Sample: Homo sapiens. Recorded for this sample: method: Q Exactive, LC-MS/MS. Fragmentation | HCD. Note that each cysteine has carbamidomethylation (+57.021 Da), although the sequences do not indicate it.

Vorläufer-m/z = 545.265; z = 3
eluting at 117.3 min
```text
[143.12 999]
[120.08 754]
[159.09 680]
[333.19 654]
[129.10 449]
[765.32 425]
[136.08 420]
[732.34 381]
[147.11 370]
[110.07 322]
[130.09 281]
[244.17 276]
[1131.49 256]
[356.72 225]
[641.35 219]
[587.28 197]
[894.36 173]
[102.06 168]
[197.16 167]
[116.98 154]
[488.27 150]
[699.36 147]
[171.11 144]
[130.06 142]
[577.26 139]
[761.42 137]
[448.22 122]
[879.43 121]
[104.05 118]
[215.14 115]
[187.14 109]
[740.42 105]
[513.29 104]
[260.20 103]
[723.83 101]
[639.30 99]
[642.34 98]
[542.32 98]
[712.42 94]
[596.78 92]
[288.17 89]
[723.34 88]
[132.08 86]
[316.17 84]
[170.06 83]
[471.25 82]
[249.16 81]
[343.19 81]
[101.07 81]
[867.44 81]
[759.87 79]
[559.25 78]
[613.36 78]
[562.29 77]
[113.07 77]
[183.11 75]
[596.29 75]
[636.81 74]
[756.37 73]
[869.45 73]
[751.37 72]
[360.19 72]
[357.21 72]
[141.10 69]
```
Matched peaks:
  147.11 y1 +K
  333.19 y2 +W
  448.22 y3 +D
  577.26 y4 +E
  765.32 y6 +GM
  894.36 y7 +E
  639.30 y10++ +RQV
  732.34 y11++ +W
  171.11 b2 +GL
  513.29 b4 +WR
  641.35 b5 +Q
  740.42 b6 +V
  869.45 b7 +E
  129.10 y1-H2O
  130.09 y1-NH3
  316.17 y2-NH3
  559.25 y4-H2O
  723.34 y11-H2O++
  723.83 y11-NH3++
  143.12 a2
  613.36 a5
  712.42 a6
  343.19 WR internal
  471.25 WRQ internal
  101.07 imm(Q)
  102.06 imm(E)
  104.05 imm(M)
  159.09 imm(W)
Best candidate: GLWRQVEGMEDWK (prob. 99%)
Mods: none
Elemental formula: C73H108N20O21S
Intensity explained: 55%
Bonds covered: 10 of 12
Taxon: Homo sapiens